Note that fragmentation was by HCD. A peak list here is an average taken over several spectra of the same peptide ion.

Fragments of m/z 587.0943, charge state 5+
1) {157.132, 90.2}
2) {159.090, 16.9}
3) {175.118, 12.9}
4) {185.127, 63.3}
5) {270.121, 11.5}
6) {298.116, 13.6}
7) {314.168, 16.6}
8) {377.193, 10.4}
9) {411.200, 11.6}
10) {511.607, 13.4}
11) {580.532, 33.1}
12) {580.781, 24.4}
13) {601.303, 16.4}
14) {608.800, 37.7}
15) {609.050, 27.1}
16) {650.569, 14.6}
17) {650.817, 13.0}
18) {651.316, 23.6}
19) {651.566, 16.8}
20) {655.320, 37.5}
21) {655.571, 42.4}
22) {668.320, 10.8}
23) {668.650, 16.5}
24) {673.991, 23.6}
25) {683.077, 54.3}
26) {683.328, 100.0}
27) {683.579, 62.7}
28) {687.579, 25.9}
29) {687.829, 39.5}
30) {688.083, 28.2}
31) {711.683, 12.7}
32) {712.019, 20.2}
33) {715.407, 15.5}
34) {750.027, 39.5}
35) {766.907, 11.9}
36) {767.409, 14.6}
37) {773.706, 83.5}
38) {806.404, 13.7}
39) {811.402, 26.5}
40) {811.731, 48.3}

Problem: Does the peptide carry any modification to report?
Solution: Yes. Modification list: oxidation on K13 and oxidation on K14.

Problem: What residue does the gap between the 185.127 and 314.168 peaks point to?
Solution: Delta = 129.041; match: glutamate (E) (residue mass 129.043).

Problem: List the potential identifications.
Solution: ALEWLADIWWDDK(+15.99)K(+15.99)HYNPSLKDR
Confidence in the match: confident

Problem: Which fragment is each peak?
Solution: 175.118 y1, 715.407 y6, 377.193 y9^3+, 673.991 y15^3+, 711.683 y16^3+, 750.027 y17^3+, 773.706 y18^3+, 811.402 y19^3+, 185.127 b2, 314.168 b3, 157.132 a2, 159.090 imm W, 712.019 y16^3+ isotope, 811.731 y19^3+ isotope

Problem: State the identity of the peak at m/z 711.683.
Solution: m/z 711.683 corresponds to y16^3+, i.e. the last 16 residues (IWWDDKKHYNPSLKDR), charge 3+.

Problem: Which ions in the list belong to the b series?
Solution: b2 and b3.

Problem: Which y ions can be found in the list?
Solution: y1, y6, y9, y15, y16, y17, y18 and y19.